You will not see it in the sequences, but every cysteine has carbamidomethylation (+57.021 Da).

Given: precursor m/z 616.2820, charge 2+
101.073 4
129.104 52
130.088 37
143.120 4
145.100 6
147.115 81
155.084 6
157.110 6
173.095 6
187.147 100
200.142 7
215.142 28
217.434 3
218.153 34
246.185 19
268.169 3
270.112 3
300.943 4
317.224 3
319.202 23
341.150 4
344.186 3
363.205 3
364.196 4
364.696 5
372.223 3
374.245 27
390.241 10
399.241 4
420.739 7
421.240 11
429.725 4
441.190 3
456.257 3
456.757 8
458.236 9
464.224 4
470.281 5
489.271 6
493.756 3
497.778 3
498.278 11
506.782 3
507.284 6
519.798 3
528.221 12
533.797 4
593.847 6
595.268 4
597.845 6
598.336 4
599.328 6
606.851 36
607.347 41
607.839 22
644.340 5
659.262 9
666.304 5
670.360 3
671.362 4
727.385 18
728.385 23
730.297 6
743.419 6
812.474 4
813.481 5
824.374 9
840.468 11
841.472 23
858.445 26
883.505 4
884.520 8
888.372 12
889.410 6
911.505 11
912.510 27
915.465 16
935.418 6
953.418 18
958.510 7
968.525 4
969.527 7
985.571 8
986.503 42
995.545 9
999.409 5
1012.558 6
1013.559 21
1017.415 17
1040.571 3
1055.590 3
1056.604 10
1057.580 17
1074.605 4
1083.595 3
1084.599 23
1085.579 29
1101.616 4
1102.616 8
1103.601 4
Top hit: TIEGTAMSM[Oxidation]M[Oxidation]K
Probability: 0.98
Mass error: +16.2 ppm; Intensity explained: 33%; Bond coverage: 7 of 10; Order not shown by the fragments: T1-I2, G4-T5
Peak identities:
* 147.115 = y1 +K
* 441.190 = y3 +M[Oxidation]M[Oxidation]
* 528.221 = y4 +S
* 659.262 = y5 +M
* 730.297 = y6 +A
* 888.372 = y8 +GT
* 1017.415 = y9 +E
* 215.142 = b2 +TI
* 344.186 = b3 +E
* 129.104 = y1-H2O
* 130.088 = y1-NH3
* 464.224 = y4-CH4SO
* 595.268 = y5-CH4SO
* 666.304 = y6-CH4SO
* 824.374 = y8-CH4SO
* 953.418 = y9-CH4SO
* 999.409 = y9-H2O
* 187.147 = a2
Likely co-fragmented peptide: RIAEEAGLATAK/2 at m/z 615.36, with y2 218.153, y3 319.202, y4 390.241, b4 470.281, b6 670.360, b7 727.385, b8 840.468, b9 911.505, b10 1012.558, b11 1083.595

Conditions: Experimental condition: material: bacterial cells; medium: meat simulation medium; time: exponential growth phase. The protease here was trypsin. Instrument: Q Exactive HF-X; fragmentation: HCD.